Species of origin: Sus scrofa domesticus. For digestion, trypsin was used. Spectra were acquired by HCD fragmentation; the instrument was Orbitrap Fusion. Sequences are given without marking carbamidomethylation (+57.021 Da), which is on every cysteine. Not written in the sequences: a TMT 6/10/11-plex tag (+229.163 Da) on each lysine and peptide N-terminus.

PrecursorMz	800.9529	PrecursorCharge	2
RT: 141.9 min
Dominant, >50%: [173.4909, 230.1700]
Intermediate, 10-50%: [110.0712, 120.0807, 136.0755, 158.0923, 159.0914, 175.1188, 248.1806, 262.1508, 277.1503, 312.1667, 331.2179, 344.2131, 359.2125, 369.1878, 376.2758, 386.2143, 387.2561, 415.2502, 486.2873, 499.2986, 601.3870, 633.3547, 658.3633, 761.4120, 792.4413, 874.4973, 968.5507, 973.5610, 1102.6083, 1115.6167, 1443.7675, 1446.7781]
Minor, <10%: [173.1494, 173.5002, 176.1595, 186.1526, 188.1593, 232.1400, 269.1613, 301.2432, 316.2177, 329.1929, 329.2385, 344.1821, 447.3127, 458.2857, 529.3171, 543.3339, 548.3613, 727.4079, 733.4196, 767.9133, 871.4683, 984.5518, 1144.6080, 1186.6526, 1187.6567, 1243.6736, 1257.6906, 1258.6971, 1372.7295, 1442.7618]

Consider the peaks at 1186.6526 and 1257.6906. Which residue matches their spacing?
Delta = 71.0380; match: alanine (A) (residue mass 71.0371).

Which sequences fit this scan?
NAAFQLVELGPGR [0.99]

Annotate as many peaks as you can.
cleaved tag: 230.1700
y1: 175.1188
b1: 344.2131
b3: 486.2873
b2: 415.2502
b5: 761.4120
y5: 499.2986
b6: 874.4973
p-NH3^2: 792.4413
b8: 1102.6083
y4-NH3: 369.1878
b7: 973.5610
y3-NH3: 312.1667
b4: 633.3547
a2: 387.2561
y10: 1115.6167
imm. F: 120.0807
y4: 386.2143
y9: 968.5507
y1-NH3: 158.0923
a1: 316.2177
y12 iso1: 1258.6971
y11 iso1: 1187.6567
y12: 1257.6906
y11: 1186.6526
a5: 733.4196
y7: 727.4079
y3: 329.1929
y2: 232.1400
Likely co-fragmented peptide: EVAEVNLWGTVR/2 at m/z 801.44, with b3 529.3171, b4 658.3633, b6 871.4683, b7 984.5518, y10 1144.6080, y11 1243.6736